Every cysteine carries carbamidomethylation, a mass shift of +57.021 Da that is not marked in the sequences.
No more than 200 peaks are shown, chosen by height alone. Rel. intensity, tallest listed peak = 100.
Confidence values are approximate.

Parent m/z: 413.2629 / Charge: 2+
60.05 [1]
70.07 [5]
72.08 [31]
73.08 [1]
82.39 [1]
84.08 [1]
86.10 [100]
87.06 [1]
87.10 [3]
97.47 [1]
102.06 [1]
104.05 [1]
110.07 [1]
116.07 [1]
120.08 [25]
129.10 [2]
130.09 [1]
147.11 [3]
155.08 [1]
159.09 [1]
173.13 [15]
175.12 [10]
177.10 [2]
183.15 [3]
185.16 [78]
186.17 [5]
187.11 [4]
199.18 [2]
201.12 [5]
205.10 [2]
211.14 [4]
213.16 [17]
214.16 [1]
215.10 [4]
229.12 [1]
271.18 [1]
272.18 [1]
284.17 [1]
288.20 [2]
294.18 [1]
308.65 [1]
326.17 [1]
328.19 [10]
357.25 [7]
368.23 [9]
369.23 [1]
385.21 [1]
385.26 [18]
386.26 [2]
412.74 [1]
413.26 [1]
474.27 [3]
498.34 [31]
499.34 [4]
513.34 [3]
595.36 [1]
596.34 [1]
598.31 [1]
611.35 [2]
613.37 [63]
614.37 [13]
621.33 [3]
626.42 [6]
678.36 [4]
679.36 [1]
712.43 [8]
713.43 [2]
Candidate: LVDLPIR - very strong, 99%
Mods: none
Calculated monoisotopic mass: 824.5120 Da
Error: -0.9 ppm
Matched intensity: 82%
Residues the ladder does not order: none
Peak identities:
175.12 → y(1)
288.20 → y(2)
385.26 → y(3)
498.34 → y(4)
613.37 → y(5)
712.43 → y(6)
213.16 → b(2)
328.19 → b(3)
271.18 → y(2)-NH3
368.23 → y(3)-NH3
595.36 → y(5)-H2O
596.34 → y(5)-NH3
185.16 → a(2)
413.26 → precursor^2
183.15 → internal-LP-CO
187.11 → internal-VD-CO
201.12 → internal-DL-CO
211.14 → internal-LP
215.10 → internal-VD
229.12 → internal-DL
326.17 → internal-DLP
70.07 → P immonium
72.08 → V immonium
86.10 → L/I immonium
73.08 → V immonium isotope
87.10 → L/I immonium isotope
186.17 → a(2) isotope
214.16 → b(2) isotope
369.23 → y(3)-NH3 isotope
386.26 → y(3) isotope
499.34 → y(4) isotope
614.37 → y(5) isotope
713.43 → y(6) isotope

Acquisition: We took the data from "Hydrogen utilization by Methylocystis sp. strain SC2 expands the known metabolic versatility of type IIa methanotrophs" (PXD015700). organism=Methylocystis hydrogenophila. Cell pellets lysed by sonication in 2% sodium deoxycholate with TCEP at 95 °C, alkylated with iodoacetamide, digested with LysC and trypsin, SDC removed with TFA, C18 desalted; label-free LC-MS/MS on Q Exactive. Sample conditions: strain: SC2; material: cells. Protein digestion was performed with trypsin. Acquisition instrument: Q Exactive.